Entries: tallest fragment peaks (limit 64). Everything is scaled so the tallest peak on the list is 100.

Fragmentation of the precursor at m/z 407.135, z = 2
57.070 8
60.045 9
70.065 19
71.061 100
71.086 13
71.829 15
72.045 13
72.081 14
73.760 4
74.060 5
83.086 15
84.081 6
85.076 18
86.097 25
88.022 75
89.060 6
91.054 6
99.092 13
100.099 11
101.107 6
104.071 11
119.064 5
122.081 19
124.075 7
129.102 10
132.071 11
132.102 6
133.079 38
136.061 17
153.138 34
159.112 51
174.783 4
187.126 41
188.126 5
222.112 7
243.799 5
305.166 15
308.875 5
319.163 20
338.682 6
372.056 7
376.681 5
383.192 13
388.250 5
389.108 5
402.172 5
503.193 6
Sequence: unknown

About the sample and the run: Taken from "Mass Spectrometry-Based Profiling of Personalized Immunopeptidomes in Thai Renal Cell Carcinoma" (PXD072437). The sample was obtained from Homo sapiens. Sample conditions: material: kidney tumour tissue; clinical group: renal cell carcinoma; extract: HLA class I immunopeptides (W6/32 immunoprecipitation); fraction: 1. Note that the peptides were measured with no protease digestion. Mass spectrometer used: Q Exactive HF.